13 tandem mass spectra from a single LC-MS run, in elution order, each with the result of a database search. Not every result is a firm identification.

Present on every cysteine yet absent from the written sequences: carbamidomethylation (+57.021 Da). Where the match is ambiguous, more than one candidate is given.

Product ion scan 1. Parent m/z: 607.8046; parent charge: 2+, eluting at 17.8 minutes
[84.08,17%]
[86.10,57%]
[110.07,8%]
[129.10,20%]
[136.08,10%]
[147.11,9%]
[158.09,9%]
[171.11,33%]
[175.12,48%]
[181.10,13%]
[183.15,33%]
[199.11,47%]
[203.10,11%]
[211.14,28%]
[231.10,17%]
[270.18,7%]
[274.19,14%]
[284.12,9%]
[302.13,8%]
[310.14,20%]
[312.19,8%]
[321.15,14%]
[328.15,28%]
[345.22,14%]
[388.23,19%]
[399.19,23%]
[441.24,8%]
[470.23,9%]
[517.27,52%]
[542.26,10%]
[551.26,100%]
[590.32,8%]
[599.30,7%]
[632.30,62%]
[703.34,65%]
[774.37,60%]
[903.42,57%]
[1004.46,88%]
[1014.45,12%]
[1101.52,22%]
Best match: IPTEAAN[+0.9840]EAAAR
Posterior probability: 0.99
Also possible: none in contention
Peak assignments: imm. L/I at 86.10, y1-NH3 at 158.09, int PT-CO at 171.11, y1 at 175.12, int PT-H2O at 181.10, a2 at 183.15, int PT at 199.11, int TE-CO at 203.10, b2 at 211.14, int TE at 231.10, int TEA-H2O at 284.12, int TEA at 302.13, int PTE-H2O at 310.14, b3 at 312.19, int PTE at 328.15, y4 at 388.23, int PTEA at 399.19, b4 at 441.24, int PTEAA at 470.23, y5 at 517.27, y11-H2O(2+) at 542.26, y11(2+) at 551.26, y6 at 632.30, y7 at 703.34, y8 at 774.37, y9 at 903.42, y10 at 1004.46, y11 at 1101.52

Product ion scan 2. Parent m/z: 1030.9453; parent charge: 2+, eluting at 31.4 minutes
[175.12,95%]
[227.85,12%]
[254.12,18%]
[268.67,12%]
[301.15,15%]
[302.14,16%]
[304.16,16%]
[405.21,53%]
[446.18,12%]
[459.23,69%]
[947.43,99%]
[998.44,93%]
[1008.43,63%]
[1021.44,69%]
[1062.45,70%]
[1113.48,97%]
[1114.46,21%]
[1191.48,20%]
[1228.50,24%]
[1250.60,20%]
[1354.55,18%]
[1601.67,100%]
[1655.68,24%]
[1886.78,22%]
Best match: STNRPFEDDEYTAETER with an M+1 precursor
Posterior probability: 0.99
Also possible: none in contention
Peak assignments: y1 at 175.12, int TAE at 302.14, y2 at 304.16, y3 at 405.21, b4 at 459.23, b8 at 947.43, y8 at 998.44, precursor-H2O(2+) at 1021.44, b9 at 1062.45, y9 at 1113.48, b10 at 1191.48, y10 at 1228.50, b11 at 1354.55, y13 at 1601.67, b14 at 1655.68

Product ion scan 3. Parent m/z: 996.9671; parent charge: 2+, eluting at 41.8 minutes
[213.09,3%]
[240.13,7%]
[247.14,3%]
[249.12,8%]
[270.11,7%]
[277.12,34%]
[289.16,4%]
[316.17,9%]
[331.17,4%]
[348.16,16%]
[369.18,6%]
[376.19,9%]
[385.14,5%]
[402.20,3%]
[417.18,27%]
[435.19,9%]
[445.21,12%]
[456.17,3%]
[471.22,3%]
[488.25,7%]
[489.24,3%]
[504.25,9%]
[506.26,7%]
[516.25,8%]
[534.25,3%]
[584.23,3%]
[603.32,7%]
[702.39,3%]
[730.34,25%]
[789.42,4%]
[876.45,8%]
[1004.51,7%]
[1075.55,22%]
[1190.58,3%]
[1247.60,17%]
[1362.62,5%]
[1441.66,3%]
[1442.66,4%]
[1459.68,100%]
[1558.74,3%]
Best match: FEASVPDGN[+0.9840]AQSSVVQSGGR
Posterior probability: 0.99
Also possible: none in contention
Peak assignments: int PD at 213.09, a2 at 249.12, int PDG at 270.11, b2 at 277.12, y3 at 289.16, b3 at 348.16, int VPDG at 369.18, y4 at 376.19, int PDGN[+0.9840] at 385.14, int QSSV at 402.20, b4-H2O at 417.18, b4 at 435.19, int PDGN[+0.9840]A at 456.17, y5 at 504.25, a5 at 506.26, b5-H2O at 516.25, b5 at 534.25, int PDGN[+0.9840]AQ at 584.23, y6 at 603.32, y7 at 702.39, y15(2+) at 730.34, y8 at 789.42, y9 at 876.45, y10 at 1004.51, y11 at 1075.55, y12 at 1190.58, y13 at 1247.60, y14 at 1362.62, y15-H2O at 1441.66, y15-NH3 at 1442.66, y15 at 1459.68, y16 at 1558.74

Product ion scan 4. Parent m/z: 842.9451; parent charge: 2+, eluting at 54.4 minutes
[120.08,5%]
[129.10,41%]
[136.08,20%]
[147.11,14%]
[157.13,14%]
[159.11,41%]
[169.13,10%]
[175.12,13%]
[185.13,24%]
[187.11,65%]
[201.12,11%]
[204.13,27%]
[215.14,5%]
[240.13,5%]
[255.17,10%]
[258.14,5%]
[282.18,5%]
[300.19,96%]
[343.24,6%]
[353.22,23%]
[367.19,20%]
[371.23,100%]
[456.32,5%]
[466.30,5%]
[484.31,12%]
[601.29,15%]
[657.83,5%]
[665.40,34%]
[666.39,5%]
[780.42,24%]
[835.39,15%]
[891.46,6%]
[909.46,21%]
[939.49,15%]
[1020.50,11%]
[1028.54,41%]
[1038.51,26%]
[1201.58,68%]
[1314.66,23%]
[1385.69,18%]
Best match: SVIAIYEEN[+0.9840]GKLYGK
Posterior probability: 0.98
Also possible: none in contention
Peak assignments: y1-H2O at 129.10, imm. Y at 136.08, y1 at 147.11, int IA-CO at 157.13, a2 at 159.11, int IA at 185.13, b2 at 187.11, y2 at 204.13, b3-H2O at 282.18, b3 at 300.19, a4 at 343.24, b4-H2O at 353.22, y3 at 367.19, b4 at 371.23, a5 at 456.32, b5-H2O at 466.30, b5 at 484.31, y10(2+) at 601.29, y11(2+) at 657.83, y6 at 665.40, y7 at 780.42, y8-H2O at 891.46, y8 at 909.46, b9 at 1020.50, y9 at 1038.51, y10 at 1201.58, y11 at 1314.66, y12 at 1385.69

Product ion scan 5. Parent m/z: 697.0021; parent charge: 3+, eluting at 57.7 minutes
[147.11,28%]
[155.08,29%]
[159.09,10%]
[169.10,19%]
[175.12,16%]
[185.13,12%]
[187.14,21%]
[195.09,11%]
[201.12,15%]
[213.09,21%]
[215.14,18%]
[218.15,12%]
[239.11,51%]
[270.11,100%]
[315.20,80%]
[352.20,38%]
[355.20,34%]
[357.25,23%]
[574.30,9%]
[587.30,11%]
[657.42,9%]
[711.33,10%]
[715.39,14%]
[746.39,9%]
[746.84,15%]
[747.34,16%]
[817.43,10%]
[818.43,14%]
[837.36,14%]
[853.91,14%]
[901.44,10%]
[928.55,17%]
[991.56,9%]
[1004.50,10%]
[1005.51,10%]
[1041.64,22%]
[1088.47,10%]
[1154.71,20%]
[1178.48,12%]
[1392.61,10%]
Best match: GPDITIAYGINHN[+0.9840]EYDPAK
Posterior probability: 0.90
Also possible: none in contention
Peak assignments: y1 at 147.11, b2 at 155.08, int PA at 169.10, int IA at 185.13, int IT-CO at 187.14, y2-NH3 at 201.12, int PD at 213.09, int IT at 215.14, y2 at 218.15, b3 at 270.11, y3 at 315.20, y12(2+) at 711.33, y13(2+) at 746.84, y13(2+) isotope at 747.34, y7 at 837.36, y15(2+) at 853.91, y16-H2O(2+) at 901.44, y9 at 1088.47

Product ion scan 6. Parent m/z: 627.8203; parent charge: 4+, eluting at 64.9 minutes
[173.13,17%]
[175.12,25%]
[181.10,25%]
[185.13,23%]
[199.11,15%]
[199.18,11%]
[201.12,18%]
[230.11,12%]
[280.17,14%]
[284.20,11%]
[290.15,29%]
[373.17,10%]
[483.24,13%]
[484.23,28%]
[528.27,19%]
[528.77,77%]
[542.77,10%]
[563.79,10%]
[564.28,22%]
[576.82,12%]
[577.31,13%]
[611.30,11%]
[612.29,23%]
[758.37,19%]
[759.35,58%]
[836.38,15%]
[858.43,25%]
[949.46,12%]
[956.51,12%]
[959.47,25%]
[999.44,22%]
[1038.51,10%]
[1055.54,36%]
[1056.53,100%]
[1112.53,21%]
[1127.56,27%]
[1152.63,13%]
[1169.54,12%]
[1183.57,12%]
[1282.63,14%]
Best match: VALSGDLKDGYYVAPTVFQGHN[+0.9840]R
Posterior probability: 0.98
Also possible: none in contention
Peak assignments: int LS-CO at 173.13, y1 at 175.12, int PT-H2O at 181.10, int AL at 185.13, int PT at 199.11, int LS at 201.12, b3 at 284.20, y2 at 290.15, int LSGD at 373.17, y4 at 484.23, y9(2+) at 528.77, y10(2+) at 564.28, y5 at 612.29, y6 at 759.35, y7 at 858.43, b10 at 956.51, y8 at 959.47, y9-H2O at 1038.51, y9 at 1056.53, y10 at 1127.56, b12 at 1282.63

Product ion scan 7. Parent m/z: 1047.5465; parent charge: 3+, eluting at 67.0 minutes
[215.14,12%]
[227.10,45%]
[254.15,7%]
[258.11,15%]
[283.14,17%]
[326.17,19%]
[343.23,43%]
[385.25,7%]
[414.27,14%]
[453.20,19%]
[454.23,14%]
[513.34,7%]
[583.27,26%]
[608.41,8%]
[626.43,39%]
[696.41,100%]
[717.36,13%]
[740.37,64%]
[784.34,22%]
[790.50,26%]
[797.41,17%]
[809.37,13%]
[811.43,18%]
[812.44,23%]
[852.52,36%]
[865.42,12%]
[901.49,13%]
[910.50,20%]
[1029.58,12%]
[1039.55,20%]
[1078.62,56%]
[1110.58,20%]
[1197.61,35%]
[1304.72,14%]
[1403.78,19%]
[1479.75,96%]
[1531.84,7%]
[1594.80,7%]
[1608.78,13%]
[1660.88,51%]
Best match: LTGIKLPEPEPEVQEPGGASAEVDPNAAPVK with an M+1 precursor
Posterior probability: 0.99
Also possible: none in contention
Peak assignments: b2 at 215.14, int PE at 227.10, b3-H2O at 254.15, int QE at 258.11, int PNA at 283.14, int PEV at 326.17, y3 at 343.23, b4 at 385.25, y4 at 414.27, int PEPE at 453.20, int PEVQ at 454.23, b5 at 513.34, int PEVQE at 583.27, b6-H2O at 608.41, b6 at 626.43, y7 at 696.41, y16(2+) at 740.37, y8 at 811.43, y8 isotope at 812.44, b8 at 852.52, y9 at 910.50, y10 at 1039.55, b10 at 1078.62, y11 at 1110.58, y12 at 1197.61, b12 at 1304.72, b13 at 1403.78, y16 at 1479.75, b14 at 1531.84, y17 at 1608.78, b15 at 1660.88

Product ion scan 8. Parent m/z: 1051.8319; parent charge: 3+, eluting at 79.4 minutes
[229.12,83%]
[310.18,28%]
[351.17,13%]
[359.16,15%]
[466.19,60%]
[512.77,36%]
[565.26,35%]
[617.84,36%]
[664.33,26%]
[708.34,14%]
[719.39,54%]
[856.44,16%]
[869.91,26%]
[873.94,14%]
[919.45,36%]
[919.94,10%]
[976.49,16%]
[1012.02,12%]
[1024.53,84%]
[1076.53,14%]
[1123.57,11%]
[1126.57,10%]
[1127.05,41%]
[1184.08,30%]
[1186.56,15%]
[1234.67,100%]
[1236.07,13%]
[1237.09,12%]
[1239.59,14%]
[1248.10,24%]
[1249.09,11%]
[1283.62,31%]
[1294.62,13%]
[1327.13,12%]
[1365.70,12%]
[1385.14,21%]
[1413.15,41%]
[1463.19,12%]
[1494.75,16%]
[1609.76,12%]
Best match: EVVGN[+0.9840]SAQDTEALVEDEMPLPAHGPYQVR with an M+1 precursor
Posterior probability: 0.90
Also possible: none in contention
Peak assignments: b2 at 229.12, b3-H2O at 310.18, int VGN[+0.9840]S at 359.16, y9(2+) at 512.77, y11(2+) at 617.84, y6 at 719.39, y7 at 856.44, y15(2+) at 869.91, y16(2+) at 919.45, y9 at 1024.53, y20(2+) at 1126.57, y21(2+) at 1184.08, y11 at 1234.67, y22-NH3(2+) at 1239.59, y22(2+) at 1248.10, y23(2+) at 1283.62, y24(2+) at 1327.13, y12 at 1365.70, y26(2+) at 1413.15, y13 at 1494.75, y14 at 1609.76

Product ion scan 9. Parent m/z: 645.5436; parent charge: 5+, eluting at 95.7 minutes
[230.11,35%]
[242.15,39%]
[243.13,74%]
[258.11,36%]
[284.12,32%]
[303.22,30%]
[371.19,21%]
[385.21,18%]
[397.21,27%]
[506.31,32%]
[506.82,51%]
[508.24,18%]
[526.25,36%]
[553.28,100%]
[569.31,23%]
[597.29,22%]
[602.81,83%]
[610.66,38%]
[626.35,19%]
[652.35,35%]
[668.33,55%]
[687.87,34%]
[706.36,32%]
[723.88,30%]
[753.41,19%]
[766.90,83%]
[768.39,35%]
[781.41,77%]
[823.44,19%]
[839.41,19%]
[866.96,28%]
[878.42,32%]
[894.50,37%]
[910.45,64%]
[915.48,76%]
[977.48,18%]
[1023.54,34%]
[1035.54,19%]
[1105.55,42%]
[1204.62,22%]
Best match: IEPGEIEAALLQEPSISAAVVGAVGDHHEKR with an M+1 precursor
Posterior probability: 0.98
Also possible: none in contention
Peak assignments: int SAA at 230.11, int LQ at 242.15, b2 at 243.13, int EPG at 284.12, y2 at 303.22, int LQE at 371.19, int IEAA at 385.21, b4 at 397.21, b5-H2O at 508.24, b5 at 526.25, y10(2+) at 553.28, y4 at 569.31, int PGEIEA at 597.29, y11(2+) at 602.81, y18(3+) at 610.66, y12(2+) at 652.35, y13(2+) at 687.87, y15(2+) at 766.90, y16(2+) at 823.44, b8 at 839.41, y17(2+) at 866.96, y7 at 878.42, b9 at 910.45, y18(2+) at 915.48, y8 at 977.48, b10 at 1023.54, y10 at 1105.55, y11 at 1204.62

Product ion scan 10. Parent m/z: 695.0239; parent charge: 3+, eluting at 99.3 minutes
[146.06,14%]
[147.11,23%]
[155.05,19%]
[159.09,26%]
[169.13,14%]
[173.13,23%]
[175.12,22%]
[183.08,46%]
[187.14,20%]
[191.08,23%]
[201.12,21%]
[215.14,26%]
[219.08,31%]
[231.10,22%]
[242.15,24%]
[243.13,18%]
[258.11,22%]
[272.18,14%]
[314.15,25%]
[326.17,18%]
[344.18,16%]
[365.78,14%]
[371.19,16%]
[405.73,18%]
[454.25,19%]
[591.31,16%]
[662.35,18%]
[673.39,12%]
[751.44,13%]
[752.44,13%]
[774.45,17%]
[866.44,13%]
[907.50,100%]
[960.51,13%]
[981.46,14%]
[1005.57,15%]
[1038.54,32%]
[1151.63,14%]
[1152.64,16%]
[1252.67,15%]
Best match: MSLQEIETLMPHDLINAK
Posterior probability: 0.90
Also possible: none in contention
Peak assignments: y1 at 147.11, a2 at 191.08, y2-NH3 at 201.12, b2 at 219.08, b3-H2O at 314.15, int IET-H2O at 326.17, int IET at 344.18, int LQE at 371.19, y7(2+) at 405.73, y8(2+) at 454.25, y6 at 673.39, y8 at 907.50, y9 at 1038.54, y10 at 1151.63, y10 isotope at 1152.64, y11 at 1252.67

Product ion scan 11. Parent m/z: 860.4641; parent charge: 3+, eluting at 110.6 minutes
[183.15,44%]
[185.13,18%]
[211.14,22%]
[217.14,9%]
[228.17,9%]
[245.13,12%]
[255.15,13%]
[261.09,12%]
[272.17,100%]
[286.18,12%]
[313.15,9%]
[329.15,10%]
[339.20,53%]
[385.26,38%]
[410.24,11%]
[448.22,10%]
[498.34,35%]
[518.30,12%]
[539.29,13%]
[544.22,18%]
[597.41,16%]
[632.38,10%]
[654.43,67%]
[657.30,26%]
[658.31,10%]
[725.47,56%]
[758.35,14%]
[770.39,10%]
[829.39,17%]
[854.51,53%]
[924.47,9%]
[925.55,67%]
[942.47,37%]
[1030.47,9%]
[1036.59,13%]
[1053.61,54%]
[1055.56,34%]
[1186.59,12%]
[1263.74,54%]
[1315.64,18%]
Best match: AITPNTCAILMEPIQAEAGVLIPR with an M+1 precursor
Posterior probability: 0.50
Also possible: AITPNTCALLMEPIQAEAGVLIPR with an M+1 precursor (confidence 0.50)
Peak assignments under the best match: int PI-CO at 183.15, b2 at 185.13, int PI at 211.14, int LM-CO at 217.14, int LM at 245.13, y2-NH3 at 255.15, int ME at 261.09, y2 at 272.17, b3 at 286.18, int TPN at 313.15, int QAE at 329.15, int PIQ at 339.20, y3 at 385.26, int PIQA at 410.24, y4 at 498.34, y10-H2O(2+) at 518.30, int PIQAE at 539.29, int PNTCA at 544.22, y5 at 597.41, y12(2+) at 632.38, y6 at 654.43, int PNTCAI at 657.30, y7 at 725.47, b7 at 758.35, b8 at 829.39, y8 at 854.51, b9-H2O at 924.47, y9 at 925.55, b9 at 942.47, y10-NH3 at 1036.59, y10 at 1053.61, b10 at 1055.56, b11 at 1186.59, y12 at 1263.74, b12 at 1315.64

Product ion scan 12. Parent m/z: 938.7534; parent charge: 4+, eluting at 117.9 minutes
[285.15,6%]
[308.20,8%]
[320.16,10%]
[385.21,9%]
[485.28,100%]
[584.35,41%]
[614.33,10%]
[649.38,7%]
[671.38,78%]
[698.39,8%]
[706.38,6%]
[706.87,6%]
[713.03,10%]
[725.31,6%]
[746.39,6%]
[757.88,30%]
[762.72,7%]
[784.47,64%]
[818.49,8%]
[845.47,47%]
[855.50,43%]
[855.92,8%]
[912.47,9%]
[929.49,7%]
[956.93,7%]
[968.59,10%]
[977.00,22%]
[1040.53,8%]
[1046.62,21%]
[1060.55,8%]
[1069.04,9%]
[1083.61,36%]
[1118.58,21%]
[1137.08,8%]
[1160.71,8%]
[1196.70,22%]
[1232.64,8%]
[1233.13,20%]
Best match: TAFPPIASTFGQATRPSPSDLQQGVLDLALSVPNVR with an M+1 precursor
Posterior probability: 0.90
Also possible: none in contention
Peak assignments: int QGV at 285.15, int PPI at 308.20, b3 at 320.16, int GVLD at 385.21, y4 at 485.28, y5 at 584.35, y6 at 671.38, b7 at 698.39, y7 at 784.47, y8 at 855.50, y9 at 968.59, y10 at 1083.61, y11 at 1196.70

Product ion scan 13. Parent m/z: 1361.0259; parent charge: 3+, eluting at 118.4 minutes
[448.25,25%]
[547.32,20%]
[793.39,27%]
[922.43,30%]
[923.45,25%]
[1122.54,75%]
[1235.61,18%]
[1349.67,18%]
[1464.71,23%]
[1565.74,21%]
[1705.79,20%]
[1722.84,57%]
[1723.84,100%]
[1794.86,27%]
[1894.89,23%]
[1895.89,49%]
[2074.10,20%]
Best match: LTEVQPNAASHQDLVELQVITAGTTN[+0.9840]NITVEMDVTTAR
Posterior probability: 0.80
Also possible: none in contention
Peak assignments: y4 at 448.25, y5 at 547.32, y7 at 793.39, y8 at 922.43, y10 at 1122.54, y11 at 1235.61, y12 at 1349.67, y13 at 1464.71, y14 at 1565.74, y16-H2O at 1705.79, y16 at 1723.84, y17 at 1794.86, y18 at 1895.89

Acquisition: The sample was prepared from Myxococcus xanthus DK 1622. Conditions of this sample: strain: DK1622 derivative. The digest was prepared with trypsin. Run on Q Exactive.